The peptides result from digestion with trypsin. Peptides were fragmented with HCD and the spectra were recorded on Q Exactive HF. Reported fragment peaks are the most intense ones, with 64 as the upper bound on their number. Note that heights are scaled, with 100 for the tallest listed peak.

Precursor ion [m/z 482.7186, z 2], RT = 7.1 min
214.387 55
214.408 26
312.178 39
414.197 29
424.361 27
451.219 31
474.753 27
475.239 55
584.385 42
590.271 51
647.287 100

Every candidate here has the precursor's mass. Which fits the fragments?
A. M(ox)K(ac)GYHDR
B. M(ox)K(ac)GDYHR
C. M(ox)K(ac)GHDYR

(B)

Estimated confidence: 85%
Not ruled out: (ac)-M(ox)KGDYHR, probability 10%
What each peak is, assuming the first: {"312.178": "y2", "475.239": "y3", "590.271": "y4", "647.287": "y5"}